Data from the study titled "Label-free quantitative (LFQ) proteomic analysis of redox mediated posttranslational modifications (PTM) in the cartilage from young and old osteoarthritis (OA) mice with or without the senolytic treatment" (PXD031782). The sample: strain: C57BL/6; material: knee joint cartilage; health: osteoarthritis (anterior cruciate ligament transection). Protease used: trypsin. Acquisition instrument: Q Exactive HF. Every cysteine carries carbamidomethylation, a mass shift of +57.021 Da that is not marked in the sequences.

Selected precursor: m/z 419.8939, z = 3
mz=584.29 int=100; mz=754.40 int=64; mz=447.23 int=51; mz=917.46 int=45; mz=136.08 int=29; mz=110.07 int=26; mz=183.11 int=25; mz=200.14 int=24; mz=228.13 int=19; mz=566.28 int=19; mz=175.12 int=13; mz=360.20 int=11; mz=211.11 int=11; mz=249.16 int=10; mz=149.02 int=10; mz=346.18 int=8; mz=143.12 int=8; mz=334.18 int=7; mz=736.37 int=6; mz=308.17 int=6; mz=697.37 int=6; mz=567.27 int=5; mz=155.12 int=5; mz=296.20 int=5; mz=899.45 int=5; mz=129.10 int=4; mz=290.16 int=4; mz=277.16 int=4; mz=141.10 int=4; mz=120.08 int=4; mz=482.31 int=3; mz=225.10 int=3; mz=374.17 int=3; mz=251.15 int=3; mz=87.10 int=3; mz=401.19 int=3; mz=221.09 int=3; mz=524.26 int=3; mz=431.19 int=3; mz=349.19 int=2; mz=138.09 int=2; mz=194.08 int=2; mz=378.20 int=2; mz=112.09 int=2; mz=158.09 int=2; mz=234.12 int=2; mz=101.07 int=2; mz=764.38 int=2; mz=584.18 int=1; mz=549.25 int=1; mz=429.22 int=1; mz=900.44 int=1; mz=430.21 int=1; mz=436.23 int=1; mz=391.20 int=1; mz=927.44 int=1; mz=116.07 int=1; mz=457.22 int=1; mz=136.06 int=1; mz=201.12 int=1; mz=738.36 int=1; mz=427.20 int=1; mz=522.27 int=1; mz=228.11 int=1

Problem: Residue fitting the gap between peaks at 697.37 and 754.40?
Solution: The gap amounts to 57.03; the matching residue is glycine (G) at residue mass 57.02.

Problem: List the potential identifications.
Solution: LNLYGIHSGQR
Probability: 0.99

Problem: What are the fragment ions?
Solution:
m/z 101.07: Q immonium
m/z 110.07: H immonium
m/z 112.09: R-17 immonium
m/z 136.08: Y immonium
m/z 158.09: y1-17
m/z 175.12: y1
m/z 200.14: a2
m/z 211.11: b2-17
m/z 221.09: int. YG
m/z 225.10: int. HS
m/z 228.13: b2
m/z 249.16: int. LY-28
m/z 251.15: int. IH
m/z 277.16: int. LY
m/z 308.17: int. GIH
m/z 334.18: int. LYG
m/z 349.19: y6^2+
m/z 360.20: y3
m/z 391.20: int. NLY
m/z 429.22: y4-18
m/z 430.21: y4-17
m/z 447.23: y4
m/z 566.28: y5-18
m/z 567.27: y5-17
m/z 584.29: y5
m/z 697.37: y6
m/z 754.40: y7
m/z 899.45: y8-18
m/z 900.44: y8-17
m/z 917.46: y8

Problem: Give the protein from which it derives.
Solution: Tenascin XB (Tnxb, A0A5F8MPH8), residues 2375 to 2385; number of other genes with the same peptide: 1.

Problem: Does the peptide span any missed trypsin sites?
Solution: None present.

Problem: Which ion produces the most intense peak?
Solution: The peak at m/z 584.29 belongs to y5, i.e. the last 5 residues (HSGQR), charge 1+.